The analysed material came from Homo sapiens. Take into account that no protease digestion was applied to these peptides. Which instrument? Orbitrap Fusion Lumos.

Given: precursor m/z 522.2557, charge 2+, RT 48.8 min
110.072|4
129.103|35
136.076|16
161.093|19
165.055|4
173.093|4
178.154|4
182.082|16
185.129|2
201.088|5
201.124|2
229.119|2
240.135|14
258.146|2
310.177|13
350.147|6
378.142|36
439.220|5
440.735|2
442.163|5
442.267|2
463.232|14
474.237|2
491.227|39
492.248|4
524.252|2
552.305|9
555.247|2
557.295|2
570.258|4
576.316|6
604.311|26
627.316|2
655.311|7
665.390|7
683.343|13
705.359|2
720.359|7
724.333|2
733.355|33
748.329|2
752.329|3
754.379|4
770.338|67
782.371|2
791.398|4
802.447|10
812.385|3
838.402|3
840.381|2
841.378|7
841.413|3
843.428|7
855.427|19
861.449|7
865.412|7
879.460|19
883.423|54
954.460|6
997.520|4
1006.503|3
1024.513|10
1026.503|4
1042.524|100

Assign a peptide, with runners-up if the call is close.
AEKYYDLAA [near certain]

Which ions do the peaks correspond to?
ion	m/z
immonium Y	136.076
y2+	161.093
a2+	173.093
b2+	201.088
internal-YYD	442.163
b4-H2O+	474.237
b4+	492.248
internal-YYDL	555.247
internal-KYYD	570.258
a5+	627.316
b5+	655.311
b6-H2O+	752.329
b6+	770.338
y7+	843.428
a7+	855.427
b7-H2O+	865.412
b7+	883.423
b8+	954.460

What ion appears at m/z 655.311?
Assignment for m/z 655.311: b5+, i.e. the first 5 residues (AEKYY), charge 1+.